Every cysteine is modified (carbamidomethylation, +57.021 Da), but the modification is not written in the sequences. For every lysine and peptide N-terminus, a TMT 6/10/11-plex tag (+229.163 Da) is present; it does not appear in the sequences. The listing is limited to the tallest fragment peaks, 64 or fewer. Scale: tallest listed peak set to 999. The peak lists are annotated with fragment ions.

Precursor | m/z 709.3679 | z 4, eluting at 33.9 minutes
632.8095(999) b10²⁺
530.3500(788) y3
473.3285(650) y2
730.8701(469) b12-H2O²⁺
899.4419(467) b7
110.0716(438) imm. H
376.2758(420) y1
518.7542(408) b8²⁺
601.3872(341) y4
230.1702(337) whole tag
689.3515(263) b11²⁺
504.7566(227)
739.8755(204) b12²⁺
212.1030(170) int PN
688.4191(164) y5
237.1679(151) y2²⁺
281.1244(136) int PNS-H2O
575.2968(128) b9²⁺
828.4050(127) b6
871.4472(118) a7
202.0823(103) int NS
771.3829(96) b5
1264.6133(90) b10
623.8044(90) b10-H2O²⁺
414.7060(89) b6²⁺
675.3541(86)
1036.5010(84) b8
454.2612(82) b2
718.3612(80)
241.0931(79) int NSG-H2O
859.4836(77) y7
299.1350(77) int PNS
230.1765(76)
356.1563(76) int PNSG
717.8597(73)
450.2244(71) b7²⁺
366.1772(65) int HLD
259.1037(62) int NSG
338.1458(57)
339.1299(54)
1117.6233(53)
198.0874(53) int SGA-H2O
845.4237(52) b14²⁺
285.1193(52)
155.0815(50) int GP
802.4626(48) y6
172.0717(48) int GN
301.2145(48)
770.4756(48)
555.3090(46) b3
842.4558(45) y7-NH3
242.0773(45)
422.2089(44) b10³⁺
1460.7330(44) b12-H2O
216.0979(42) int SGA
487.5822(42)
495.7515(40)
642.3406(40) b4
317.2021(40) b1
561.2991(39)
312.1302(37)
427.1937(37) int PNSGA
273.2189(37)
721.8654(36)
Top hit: SHTSEGAHLDITPNSGAAGNSAGPK - 99%
PTMs: only the fixed ones | Elemental formula: C113[13C]8H194N34[15N]2O42 | Explained intensity: 88% | Bond coverage: 20 of 24 | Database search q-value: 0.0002 | From protein: Protein NDRG1 (NDRG1, Q92597) | Protein positions: 364-388 | Species: Homo sapiens | Neutral mass: 2833.442 Da | Stretches of unproven order: P13-N14, S15-A18

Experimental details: Organism of origin: Homo sapiens. The proteins underwent trypsin digestion. Instrument: Q Exactive HF; fragmentation: HCD.